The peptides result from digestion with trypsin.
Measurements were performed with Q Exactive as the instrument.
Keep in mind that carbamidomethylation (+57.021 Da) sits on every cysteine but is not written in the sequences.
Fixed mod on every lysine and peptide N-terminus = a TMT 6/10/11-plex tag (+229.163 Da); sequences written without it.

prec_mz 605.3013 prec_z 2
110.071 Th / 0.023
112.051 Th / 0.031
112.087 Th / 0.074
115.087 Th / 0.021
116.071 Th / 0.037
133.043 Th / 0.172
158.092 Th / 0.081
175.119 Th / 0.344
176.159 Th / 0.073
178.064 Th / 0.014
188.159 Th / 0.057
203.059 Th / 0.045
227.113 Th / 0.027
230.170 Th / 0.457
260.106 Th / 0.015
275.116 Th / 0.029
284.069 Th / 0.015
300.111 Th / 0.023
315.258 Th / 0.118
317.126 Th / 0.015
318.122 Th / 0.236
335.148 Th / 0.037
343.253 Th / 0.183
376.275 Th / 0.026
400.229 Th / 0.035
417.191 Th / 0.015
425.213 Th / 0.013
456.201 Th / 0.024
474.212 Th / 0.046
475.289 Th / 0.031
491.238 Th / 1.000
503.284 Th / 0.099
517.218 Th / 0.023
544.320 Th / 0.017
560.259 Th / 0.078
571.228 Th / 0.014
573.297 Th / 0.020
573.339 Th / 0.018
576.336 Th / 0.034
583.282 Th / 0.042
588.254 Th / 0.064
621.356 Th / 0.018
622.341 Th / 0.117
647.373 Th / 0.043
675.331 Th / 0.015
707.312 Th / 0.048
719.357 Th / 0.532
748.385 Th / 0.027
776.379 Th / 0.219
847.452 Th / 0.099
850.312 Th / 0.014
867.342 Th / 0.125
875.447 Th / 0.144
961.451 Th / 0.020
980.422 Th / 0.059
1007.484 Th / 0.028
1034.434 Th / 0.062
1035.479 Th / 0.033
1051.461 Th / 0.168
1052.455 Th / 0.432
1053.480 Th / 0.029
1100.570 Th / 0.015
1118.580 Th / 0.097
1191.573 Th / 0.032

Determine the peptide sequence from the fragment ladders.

Converting the precursor at m/z 605.3013 (2+) to neutral mass gives 1208.588 Da.

Here is the y series, read from the C-terminus and starting from water plus a proton (19.018):
y1 175.119: +156.101 = R
y2 335.148: +160.029 = C(+57.02)
y? 491.238: +156.090 = a gap that fits R, or G + V (order open)
y? 707.312: +216.074 = a gap that fits D + T, or E + S (order open)
y? 867.342: +160.030 = C(+57.02)
From the end of the y ladder to the whole peptide (MH+): 342.25 = L/I with the terminal +229.16

b series (read from the N-terminus; start 1.007, a proton):
b1 343.253: +342.246 = L/I with the terminal +229.16
b2 503.284: +160.031 = C(+57.02)
b4 719.357: +216.073 = a gap that fits D + T, or E + S (order open)
b5 776.379: +57.022 = G
b6 875.447: +99.068 = V
b7 1035.479: +160.032 = C(+57.02)
What is left from the last b ion to MH+ less water: 156.11 = R

Result: LC[gap 216.073]GVCR, incomplete where a mass is shown. Each L may be isoleucine.

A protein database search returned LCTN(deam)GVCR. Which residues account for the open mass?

TN(deam) weighs 216.075, for the gap of 216.073.
Calculated mass 1208.584 Da; observed 1208.588 Da.

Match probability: 0.99
Peak assignments: 175.119 y1, 335.148 y2, 491.238 y4, 707.312 y6, 867.342 y7, 343.253 b1, 503.284 b2, 719.357 b4, 776.379 b5, 875.447 b6, 1035.479 b7, 158.092 y1-17, 318.122 y2-17, 417.191 y3-17, 474.212 y4-17, 850.312 y7-17, 315.258 a1, 475.289 a2, 576.336 a3, 748.385 a5, 847.452 a6, 1007.484 a7, 260.106 int(VC), 317.126 int(GVC), 112.087 R-17 immonium, 133.043 C(cam) immonium, 230.170 tag ion